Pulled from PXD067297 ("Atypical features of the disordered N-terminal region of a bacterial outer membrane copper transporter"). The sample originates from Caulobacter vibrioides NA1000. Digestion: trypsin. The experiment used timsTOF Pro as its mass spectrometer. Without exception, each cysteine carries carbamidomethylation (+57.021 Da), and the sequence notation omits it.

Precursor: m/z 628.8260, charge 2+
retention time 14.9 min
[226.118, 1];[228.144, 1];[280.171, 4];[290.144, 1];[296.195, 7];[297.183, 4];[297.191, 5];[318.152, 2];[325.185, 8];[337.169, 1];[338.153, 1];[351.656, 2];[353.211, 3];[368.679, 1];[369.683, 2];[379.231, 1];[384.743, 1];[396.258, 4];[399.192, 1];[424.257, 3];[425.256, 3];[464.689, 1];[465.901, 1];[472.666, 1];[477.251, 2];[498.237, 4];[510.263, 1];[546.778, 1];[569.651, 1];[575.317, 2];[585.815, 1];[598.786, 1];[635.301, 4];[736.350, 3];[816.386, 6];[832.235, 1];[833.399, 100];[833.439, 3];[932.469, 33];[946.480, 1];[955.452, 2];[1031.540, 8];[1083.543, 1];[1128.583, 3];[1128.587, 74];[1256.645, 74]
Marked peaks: y_2 +DR = 290.144; y_4 +AH = 498.237; y_5 +H = 635.301; y_6 +T = 736.350; y_6(2+) = 368.679; y_7 +P = 833.399; y_8 +V = 932.469; y_9 +V = 1031.540; y_10 +P = 1128.587; b_3 +GAP = 226.118; b_4 +V = 325.185; b_5 +V = 424.257; y_7-NH3 = 816.386; a_4 = 297.191; a_5 = 396.258; p = 1256.645; int PVV = 296.195
Possible sequences: {"GAPVVPTHAHDR": "99%"}
Monoisotopic mass: 1255.6422 Da | Bonds covered: 8 of 11 | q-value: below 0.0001 | From protein: ATP-grasp domain protein (CCNA_03848, A0A0H3CDC5) | Residues: 107-118 | Measured neutral mass: 1255.637 Da